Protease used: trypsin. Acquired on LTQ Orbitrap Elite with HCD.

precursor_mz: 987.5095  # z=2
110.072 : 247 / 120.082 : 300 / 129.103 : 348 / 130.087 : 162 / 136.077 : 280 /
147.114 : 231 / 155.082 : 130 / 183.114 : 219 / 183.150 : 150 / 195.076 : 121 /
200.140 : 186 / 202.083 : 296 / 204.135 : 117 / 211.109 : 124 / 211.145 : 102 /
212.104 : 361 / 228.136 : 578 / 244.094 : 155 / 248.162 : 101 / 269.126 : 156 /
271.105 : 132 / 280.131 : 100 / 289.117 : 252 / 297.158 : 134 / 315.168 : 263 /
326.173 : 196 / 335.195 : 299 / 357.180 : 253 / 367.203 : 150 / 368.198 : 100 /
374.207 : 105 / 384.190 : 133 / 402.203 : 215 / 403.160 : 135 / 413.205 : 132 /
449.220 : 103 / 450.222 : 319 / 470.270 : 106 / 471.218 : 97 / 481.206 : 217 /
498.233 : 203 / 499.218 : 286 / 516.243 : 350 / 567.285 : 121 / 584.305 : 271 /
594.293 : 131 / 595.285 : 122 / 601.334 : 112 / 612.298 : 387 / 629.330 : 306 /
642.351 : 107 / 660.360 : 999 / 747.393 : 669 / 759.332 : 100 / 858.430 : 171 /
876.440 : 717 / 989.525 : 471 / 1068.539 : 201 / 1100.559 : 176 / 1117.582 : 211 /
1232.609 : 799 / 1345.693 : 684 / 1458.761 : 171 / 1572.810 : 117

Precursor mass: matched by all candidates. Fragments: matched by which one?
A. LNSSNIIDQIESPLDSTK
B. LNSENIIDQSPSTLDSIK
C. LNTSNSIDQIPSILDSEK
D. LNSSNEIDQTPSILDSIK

A
b and y ions matched to peaks: 17 for A, 3 for B, 2 for C and 7 for D.

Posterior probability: 99%
Peak annotations:
129.103 y1-H2O
130.087 y1-NH3
147.114 y1
183.150 internal PL-CO
200.140 a2
202.083 internal NS
211.109 b2-NH3
211.145 internal PL
228.136 b2
244.094 internal DQ
248.162 y2
271.105 internal NSS-H2O
289.117 internal NSS
297.158 b3-H2O
315.168 b3
326.173 internal PLD
335.195 y3
357.180 internal IDQ
374.207 a4
384.190 b4-H2O
402.203 b4
403.160 internal NSSN
413.205 internal SPLD
450.222 y4
498.233 b5-H2O
499.218 b5-NH3
516.243 b5
601.334 a6
612.298 b6-NH3
629.330 b6
642.351 y6-H2O
660.360 y6
747.393 y7
858.430 y8-H2O
876.440 y8
989.525 y9
1100.559 y10-NH3
1117.582 y10
1232.609 y11
1345.693 y12
1572.810 y14